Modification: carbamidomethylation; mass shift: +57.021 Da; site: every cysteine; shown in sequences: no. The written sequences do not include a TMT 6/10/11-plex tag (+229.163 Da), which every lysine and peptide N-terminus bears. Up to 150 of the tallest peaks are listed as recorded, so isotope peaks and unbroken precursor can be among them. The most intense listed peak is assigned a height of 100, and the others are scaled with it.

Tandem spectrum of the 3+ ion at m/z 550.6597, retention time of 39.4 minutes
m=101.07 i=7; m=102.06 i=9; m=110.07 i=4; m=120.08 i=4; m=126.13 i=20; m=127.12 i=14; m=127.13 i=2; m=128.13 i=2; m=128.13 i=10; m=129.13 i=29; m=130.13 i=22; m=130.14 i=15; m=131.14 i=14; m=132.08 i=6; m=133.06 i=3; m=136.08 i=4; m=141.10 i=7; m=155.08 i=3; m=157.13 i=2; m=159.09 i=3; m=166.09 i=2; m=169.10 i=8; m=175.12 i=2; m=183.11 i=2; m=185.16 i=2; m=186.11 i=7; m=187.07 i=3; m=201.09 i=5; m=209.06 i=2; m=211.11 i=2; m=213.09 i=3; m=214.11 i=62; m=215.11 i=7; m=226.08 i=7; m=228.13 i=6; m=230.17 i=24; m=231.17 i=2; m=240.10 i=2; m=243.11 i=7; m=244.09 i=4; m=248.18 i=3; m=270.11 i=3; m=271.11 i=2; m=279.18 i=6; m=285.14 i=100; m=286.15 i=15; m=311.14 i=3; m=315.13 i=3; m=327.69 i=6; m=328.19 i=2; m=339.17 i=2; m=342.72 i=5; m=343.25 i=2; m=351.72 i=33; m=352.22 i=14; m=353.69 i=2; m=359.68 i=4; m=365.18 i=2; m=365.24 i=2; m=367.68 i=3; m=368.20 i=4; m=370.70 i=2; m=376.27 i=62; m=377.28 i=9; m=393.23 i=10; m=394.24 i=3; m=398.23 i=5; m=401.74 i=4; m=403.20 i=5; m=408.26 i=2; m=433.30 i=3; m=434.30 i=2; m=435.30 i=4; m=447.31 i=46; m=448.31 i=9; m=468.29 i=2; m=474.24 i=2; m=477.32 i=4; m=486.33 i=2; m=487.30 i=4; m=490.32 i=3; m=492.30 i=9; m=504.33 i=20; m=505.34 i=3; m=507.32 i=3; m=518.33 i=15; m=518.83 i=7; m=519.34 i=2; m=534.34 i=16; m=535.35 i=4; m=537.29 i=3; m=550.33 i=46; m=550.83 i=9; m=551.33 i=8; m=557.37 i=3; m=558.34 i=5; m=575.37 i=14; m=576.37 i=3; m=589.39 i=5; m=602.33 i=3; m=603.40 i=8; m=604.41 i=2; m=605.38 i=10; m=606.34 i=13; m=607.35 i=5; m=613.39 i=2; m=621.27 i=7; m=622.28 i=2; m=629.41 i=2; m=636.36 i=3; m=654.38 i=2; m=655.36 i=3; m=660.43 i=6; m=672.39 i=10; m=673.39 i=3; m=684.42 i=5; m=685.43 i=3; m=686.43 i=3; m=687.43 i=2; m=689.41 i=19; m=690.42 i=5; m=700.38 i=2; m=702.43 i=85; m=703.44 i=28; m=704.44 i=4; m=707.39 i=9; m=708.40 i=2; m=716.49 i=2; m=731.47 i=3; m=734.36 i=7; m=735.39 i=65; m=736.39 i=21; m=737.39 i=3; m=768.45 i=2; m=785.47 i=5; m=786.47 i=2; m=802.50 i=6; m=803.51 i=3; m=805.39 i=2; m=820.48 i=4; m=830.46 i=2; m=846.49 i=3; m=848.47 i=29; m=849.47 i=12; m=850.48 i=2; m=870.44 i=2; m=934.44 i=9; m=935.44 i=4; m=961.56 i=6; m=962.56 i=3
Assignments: 376.27 (y1) | 447.31 (y2) | 575.37 (y3) | 689.41 (y4) | 802.50 (y5) | 393.23 (b1) | 492.30 (b2) | 606.34 (b3) | 735.39 (b4) | 848.47 (b5) | 961.56 (b6) | 558.34 (y3-NH3) | 672.39 (y4-NH3) | 785.47 (y5-NH3) | 830.46 (b5-H2O) | 365.24 (a1) | 707.39 (a4) | 820.48 (a5) | 101.07 (imm(Q)) | 102.06 (imm(E)) | 136.08 (imm(Y)) | 230.17 (intact tag) | 126.13 (reporter) | 127.12 (reporter) | 127.13 (reporter) | 128.13 (reporter) | 128.13 (reporter) | 129.13 (reporter) | 130.13 (reporter) | 130.14 (reporter) | 131.14 (reporter) | 231.17 (intact tag 13C) | 377.28 (y1 13C) | 394.24 (b1 13C) | 448.31 (y2 13C) | 576.37 (y3 13C) | 607.35 (b3 13C) | 673.39 (y4-NH3 13C) | 690.42 (y4 13C) | 708.40 (a4 13C) | 736.39 (b4 13C) | 737.39 (b4 13C2) | 786.47 (y5-NH3 13C) | 803.51 (y5 13C) | 849.47 (b5 13C) | 850.48 (b5 13C2) | 962.56 (b6 13C)
Candidate sequences:
* YVNEILNQAK (0.99)
Mass error: +1.1 ppm | Cleavages seen: 9 of 9 | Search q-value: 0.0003 | Measured neutral mass: 1648.957 Da | Order not shown by the fragments: none

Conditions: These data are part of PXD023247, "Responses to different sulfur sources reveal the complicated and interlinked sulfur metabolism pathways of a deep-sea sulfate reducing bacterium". Sample source (organism): Oceanidesulfovibrio marinus. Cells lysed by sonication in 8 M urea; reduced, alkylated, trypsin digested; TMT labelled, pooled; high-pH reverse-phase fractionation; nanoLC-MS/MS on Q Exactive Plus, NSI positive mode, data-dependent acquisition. Experimental condition: run type: fraction series; strain: CS1; material: cells. Proteins were subjected to digestion with trypsin. Mass spectrometer Q Exactive Plus, fragmentation HCD.